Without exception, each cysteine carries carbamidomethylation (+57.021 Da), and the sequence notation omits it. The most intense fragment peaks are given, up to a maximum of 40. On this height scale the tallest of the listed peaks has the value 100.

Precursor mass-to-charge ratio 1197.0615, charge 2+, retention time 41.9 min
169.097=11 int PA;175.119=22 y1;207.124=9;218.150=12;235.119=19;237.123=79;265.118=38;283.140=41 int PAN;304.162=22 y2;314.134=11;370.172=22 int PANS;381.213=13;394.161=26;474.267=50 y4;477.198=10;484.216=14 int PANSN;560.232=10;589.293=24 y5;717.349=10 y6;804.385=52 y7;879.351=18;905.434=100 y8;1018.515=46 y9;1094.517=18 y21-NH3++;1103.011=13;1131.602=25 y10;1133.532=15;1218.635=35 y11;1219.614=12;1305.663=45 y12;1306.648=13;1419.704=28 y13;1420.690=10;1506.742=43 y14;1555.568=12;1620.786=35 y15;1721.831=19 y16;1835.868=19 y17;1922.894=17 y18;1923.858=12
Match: STPANSNTNSNSSLITSQDAVER
Probability correct: 0.99
Mods: none
Calculated monoisotopic mass: 2392.1102 Da
Mass error: -0.7 ppm
Measured neutral mass: 2392.108 Da
Residues whose order the peaks leave open: S1-N5, A20-V21

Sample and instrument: organism=Homo sapiens. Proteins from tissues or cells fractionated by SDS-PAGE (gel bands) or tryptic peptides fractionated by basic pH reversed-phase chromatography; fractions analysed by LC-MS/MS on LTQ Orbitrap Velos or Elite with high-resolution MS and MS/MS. Sample details: clinical group: histologically normal; time: adult; material: testis; extract: basic reversed-phase peptide fractionation; method: basic reversed-phase fractionation, LTQ Orbitrap Elite; fraction: 19. Fragmentation technique: HCD.